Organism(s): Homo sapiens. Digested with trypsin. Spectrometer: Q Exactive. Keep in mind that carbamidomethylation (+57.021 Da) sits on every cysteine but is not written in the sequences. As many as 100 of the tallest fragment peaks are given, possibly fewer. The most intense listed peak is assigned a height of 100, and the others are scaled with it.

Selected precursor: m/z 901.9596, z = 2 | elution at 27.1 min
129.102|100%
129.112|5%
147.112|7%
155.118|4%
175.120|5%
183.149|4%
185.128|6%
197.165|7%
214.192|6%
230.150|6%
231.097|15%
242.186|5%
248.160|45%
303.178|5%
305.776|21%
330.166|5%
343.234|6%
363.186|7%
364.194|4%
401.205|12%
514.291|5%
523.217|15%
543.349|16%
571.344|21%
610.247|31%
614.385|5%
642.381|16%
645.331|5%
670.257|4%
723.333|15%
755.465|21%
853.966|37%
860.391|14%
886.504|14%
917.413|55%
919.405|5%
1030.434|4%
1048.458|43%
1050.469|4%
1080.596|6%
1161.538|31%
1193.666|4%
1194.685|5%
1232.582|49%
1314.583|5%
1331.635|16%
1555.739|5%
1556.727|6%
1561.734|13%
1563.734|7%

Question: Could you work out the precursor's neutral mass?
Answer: That works out to 1801.905 Da: (m/z − 1.00728) × 2.

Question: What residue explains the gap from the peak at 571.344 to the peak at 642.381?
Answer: The peaks are 71.037 apart, matching alanine (A) with residue mass 71.037.

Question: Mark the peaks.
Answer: 147.112 -> y1 +K, 248.160 -> y2 +T, 363.186 -> y3 +D, 523.217 -> y4 +C, 610.247 -> y5 +S, 723.333 -> y6 +L, 860.391 -> y7 +H, 917.413 -> y8 +G, 1048.458 -> y9 +M, 1161.538 -> y10 +L, 1232.582 -> y11 +A, 1331.635 -> y12 +V, 1561.734 -> y14 +TE, 242.186 -> b2 +KI, 343.234 -> b3 +T, 571.344 -> b5 +EV, 642.381 -> b6 +A, 755.465 -> b7 +L, 886.504 -> b8 +M, 1193.666 -> b11 +GHL, 129.102 -> y1-H2O, 230.150 -> y2-H2O, 1030.434 -> y9-H2O, 214.192 -> a2, 543.349 -> a5, 614.385 -> a6, 185.128 -> int AL, 231.097 -> int TE, 330.166 -> int TEV, 401.205 -> int TEVA

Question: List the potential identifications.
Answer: KITEVALMGHLSCDTK (confidence 0.99)

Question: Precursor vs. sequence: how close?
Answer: With a calculated m/z of 901.9606, the error comes to -1.1 ppm.

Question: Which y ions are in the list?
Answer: y1, y2, y3, y4, y5, y6, y7, y8, y9, y10, y11, y12 and y14.